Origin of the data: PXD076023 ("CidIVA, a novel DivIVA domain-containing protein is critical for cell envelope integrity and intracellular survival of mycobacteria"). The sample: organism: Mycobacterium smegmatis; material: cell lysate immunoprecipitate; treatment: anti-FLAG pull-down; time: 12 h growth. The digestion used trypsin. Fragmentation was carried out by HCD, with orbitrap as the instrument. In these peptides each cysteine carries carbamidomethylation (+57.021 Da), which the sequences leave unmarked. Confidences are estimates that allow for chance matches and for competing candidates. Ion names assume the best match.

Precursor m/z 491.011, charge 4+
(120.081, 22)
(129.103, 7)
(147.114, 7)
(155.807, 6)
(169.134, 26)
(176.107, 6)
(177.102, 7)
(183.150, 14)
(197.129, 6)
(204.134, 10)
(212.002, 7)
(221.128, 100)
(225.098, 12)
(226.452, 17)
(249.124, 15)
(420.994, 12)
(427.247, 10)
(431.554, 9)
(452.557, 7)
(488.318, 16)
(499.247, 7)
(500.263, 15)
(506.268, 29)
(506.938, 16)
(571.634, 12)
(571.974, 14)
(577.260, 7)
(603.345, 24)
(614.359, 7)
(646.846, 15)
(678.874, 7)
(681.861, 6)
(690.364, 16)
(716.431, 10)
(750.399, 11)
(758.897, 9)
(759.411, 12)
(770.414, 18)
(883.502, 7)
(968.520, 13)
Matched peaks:
488.318  y4
603.345  y5 +D
716.431  y6 +I
427.247  y7²⁺ +H
968.520  y8 +D
646.846  y11²⁺ +PNI
690.364  y12²⁺ +S
758.897  y13²⁺ +H
506.268  y13³⁺
571.634  y15³⁺ +PV
249.124  b2 +TF
681.861  y12-NH3²⁺
221.128  a2
169.134  int PV-CO
197.129  int PV
225.098  int HS
120.081  F immonium
First choice: TFPVHSPNIDHIDVLTR (confidence 0.60) or TFPVHSPNIDHIEVVTR (confidence 0.40)
More than one sequence is compatible with the scan.